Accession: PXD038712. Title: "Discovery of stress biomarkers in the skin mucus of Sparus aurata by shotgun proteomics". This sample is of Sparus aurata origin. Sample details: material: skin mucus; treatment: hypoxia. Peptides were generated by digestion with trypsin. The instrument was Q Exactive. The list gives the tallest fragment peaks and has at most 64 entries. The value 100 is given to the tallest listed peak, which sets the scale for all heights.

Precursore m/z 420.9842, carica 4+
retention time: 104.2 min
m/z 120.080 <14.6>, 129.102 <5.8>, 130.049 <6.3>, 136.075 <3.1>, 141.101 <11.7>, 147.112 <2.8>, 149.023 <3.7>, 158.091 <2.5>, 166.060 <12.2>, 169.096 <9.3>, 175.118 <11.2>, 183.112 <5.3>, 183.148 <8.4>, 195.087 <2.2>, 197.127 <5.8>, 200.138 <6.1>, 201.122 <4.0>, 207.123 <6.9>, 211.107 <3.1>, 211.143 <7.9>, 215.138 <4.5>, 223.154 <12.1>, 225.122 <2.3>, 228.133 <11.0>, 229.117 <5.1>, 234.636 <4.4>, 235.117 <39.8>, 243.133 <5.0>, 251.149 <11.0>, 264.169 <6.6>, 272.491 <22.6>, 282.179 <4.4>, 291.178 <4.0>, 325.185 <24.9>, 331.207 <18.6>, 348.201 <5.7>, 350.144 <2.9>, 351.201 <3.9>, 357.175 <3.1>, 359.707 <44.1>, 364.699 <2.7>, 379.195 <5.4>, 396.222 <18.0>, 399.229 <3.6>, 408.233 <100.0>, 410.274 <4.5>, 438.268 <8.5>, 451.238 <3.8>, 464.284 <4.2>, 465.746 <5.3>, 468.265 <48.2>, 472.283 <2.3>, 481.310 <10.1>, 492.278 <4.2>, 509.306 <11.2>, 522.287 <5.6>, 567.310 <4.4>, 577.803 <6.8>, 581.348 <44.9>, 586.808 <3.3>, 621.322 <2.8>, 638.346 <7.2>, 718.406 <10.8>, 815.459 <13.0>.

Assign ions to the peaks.
a2: 141.101
y1-NH3: 158.091
b2: 169.096
y1: 175.118
PL-CO internal: 183.148
HG internal: 195.087
LN-CO internal: 200.138
ID-CO internal: 201.122
PH-CO internal: 207.123
PL internal: 211.143
LE-CO internal: 215.138
HI-CO internal: 223.154
LE-H2O internal: 225.122
LN internal: 228.133
ID internal: 229.117
y4++: 234.636
PH internal: 235.117
LE internal: 243.133
HI internal: 251.149
b3-H2O: 264.169
y7+++: 272.491
b3: 282.179
y5++: 291.178
PLN internal: 325.185
y3: 331.207
PHI internal: 348.201
DPH internal: 350.144
NLE internal: 357.175
y6++: 359.707
b4-NH3: 379.195
b4: 396.222
y7++: 408.233
PLNL internal: 438.268
y4-NH3: 451.238
y8++: 465.746
y4: 468.265
a5: 481.310
b5-NH3: 492.278
b5: 509.306
y9++: 522.287
PLNLE internal: 567.310
y10-H2O++: 577.803
y5: 581.348
y10++: 586.808
b6-NH3: 621.322
b6: 638.346
y6: 718.406
y7: 815.459

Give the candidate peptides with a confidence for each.
APLNLEIDPHIHGVR
Assignment confidence: 99%
Not ruled out: -

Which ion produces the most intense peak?
Ion y7++ is the peak at m/z 408.233: the last 7 residues (PHIHGVR), charge 2+.

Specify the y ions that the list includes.
y1, y3, y4, y5, y6, y7, y8, y9 and y10.